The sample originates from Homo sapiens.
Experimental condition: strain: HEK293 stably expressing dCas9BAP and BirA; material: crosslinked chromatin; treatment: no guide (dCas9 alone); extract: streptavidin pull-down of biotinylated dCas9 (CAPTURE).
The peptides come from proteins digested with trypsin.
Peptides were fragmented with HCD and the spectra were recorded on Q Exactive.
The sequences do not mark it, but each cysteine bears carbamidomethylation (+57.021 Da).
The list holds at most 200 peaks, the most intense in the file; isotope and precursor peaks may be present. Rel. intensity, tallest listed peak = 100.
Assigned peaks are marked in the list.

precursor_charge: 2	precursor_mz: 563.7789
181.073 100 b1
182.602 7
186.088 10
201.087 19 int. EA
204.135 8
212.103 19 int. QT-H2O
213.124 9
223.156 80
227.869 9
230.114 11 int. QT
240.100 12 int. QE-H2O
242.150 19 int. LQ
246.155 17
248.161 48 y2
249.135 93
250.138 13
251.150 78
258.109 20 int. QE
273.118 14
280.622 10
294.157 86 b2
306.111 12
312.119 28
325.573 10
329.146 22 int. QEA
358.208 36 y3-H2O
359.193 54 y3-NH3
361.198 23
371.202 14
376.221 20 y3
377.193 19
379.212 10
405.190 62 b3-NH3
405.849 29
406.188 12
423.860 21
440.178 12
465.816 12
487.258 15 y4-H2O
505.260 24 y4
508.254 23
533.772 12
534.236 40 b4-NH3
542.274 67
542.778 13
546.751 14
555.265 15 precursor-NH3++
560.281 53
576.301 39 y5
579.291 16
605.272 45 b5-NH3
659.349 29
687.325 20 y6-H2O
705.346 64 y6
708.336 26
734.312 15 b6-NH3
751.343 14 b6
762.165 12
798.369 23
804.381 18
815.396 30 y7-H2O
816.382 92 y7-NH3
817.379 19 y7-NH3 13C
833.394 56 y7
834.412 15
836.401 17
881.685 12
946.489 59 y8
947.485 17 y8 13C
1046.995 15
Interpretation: (carb)-HLQEAEQTK
Match confidence: high, 90%
Mods: carbamylation on the N-terminus
Formula: C46H75N15O18
Intensity explained: 54%
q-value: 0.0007
Precursor neutral mass: 1125.543 Da